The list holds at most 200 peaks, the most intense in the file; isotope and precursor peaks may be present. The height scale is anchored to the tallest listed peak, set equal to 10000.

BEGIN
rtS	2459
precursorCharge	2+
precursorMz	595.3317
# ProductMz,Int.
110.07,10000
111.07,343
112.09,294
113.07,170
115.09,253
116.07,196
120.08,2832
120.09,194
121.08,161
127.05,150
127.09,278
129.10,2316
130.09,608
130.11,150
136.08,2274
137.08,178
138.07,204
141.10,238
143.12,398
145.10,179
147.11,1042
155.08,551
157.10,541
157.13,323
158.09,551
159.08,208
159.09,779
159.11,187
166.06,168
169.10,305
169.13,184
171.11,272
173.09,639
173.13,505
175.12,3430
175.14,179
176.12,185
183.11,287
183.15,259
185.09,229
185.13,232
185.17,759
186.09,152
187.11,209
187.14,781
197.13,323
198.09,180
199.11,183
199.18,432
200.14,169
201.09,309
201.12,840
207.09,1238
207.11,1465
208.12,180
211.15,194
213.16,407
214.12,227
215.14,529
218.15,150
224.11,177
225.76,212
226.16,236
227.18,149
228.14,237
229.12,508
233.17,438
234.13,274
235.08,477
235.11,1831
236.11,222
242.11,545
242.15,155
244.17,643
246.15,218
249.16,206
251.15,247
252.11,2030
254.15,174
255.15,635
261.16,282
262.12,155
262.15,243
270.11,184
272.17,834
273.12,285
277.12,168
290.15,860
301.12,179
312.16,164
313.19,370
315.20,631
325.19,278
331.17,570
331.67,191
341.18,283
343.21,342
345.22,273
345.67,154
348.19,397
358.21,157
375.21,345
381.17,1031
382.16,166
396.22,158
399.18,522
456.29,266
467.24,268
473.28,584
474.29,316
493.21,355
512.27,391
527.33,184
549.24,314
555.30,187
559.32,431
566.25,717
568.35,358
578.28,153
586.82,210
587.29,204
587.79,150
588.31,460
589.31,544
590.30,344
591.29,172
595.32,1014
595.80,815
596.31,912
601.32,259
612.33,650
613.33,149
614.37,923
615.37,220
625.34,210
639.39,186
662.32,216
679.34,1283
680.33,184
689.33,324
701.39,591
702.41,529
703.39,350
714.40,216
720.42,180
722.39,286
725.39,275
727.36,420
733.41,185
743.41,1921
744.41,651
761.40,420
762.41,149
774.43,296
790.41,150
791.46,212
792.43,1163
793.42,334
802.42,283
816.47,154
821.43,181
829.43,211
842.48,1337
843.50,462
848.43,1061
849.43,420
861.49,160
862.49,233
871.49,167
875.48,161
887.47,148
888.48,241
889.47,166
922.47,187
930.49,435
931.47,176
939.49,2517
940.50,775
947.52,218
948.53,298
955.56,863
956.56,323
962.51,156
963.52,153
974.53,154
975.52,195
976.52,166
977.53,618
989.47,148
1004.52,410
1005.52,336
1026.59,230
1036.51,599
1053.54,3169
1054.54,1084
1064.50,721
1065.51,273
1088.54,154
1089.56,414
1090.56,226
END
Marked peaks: 175.12 (y1 +R), 272.17 (y2 +P), 343.21 (y3 +A), 456.29 (y4 +L), 527.33 (y5 +A), 614.37 (y6 +S), 743.41 (y7 +E), 842.48 (y8 +V), 955.56 (y9 +L), 1026.59 (y10 +A), 235.11 (b2 +YA), 348.19 (b3 +L), 158.09 (y1-NH3), 255.15 (y2-NH3), 207.11 (a2), 586.82 (prec-NH3^2), 112.09 (R-NH3 immonium), 136.08 (Y immonium), 137.08 (Y immonium iso1), 176.12 (y1 iso1), 208.12 (a2 iso1), 236.11 (b2 iso1), 615.37 (y6 iso1), 744.41 (y7 iso1), 956.56 (y9 iso1)
Best hit: YALVESALAPR
Probability: 99%
Other possibilities: none in contention
Molecular formula: C54H88N14O16
Precursor error: -1.2 ppm
Matched intensity: 19%
Bonds covered: 10 of 10
Observed mass: 1188.649 Da

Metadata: Sample organism: Triticum aestivum. The sample: material: protoplasts; genotype: transient expression of TaSGT1-GFP; treatment: bait TaSGT1-GFP; time: 16 h after transfection; extract: immunoprecipitation eluate. The digestion used trypsin. The fragments were produced by HCD.